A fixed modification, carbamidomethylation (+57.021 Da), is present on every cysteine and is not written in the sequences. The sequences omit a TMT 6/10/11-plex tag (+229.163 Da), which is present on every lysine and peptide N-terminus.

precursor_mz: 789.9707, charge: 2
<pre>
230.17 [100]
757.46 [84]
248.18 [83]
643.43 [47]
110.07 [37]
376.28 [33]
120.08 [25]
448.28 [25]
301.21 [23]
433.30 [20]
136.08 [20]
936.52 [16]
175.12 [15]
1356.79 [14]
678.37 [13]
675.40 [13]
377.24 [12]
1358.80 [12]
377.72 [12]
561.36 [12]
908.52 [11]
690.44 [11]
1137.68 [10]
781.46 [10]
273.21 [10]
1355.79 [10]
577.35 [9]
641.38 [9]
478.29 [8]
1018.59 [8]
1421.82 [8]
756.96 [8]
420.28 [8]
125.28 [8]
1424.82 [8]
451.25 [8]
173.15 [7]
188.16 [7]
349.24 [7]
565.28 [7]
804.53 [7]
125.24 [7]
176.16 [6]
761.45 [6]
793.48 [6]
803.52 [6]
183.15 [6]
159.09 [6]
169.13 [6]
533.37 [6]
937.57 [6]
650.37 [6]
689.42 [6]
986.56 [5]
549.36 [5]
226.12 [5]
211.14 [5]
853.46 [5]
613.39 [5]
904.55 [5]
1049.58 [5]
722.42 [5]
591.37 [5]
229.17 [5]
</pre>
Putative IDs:
1. AFLNNFPLGK 0.99
Modified residues: only the fixed ones; Chemical formula: C70[13C]8H121N15[15N]2O17; Calculated monoisotopic mass: 1577.9335 Da; Precursor error: -4.2 ppm; Explained intensity: 40%; Bonds covered: 7 of 9; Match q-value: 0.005; From protein: DNA-directed RNA polymerase II subunit RPB7 (polr2g, A0A8C5ABV3); Residues: 201-210; Protein's organism: Gadus morhua; Measured neutral mass: 1577.927 Da; Peptide ends: one end was not made by the enzyme
Explained peaks: immonium F = 120.08, whole tag = 230.17, a1+ = 273.21, b1+ = 301.21, y1+ = 376.28, a2+ = 420.28, y2+ = 433.30, b2+ = 448.28, a3+ = 533.37, b3+ = 561.36, y4+ = 643.43, b4+ = 675.40, prec-NH3++ = 781.46, y6+ = 904.55, a6+ = 908.52, b6+ = 936.52, y7+ = 1018.59

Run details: The sample analysed here came from Gadus morhua. Conditions of this sample: material: liver. Protein cleavage by trypsin. The instrument was Q Exactive, and the fragmentation method was HCD.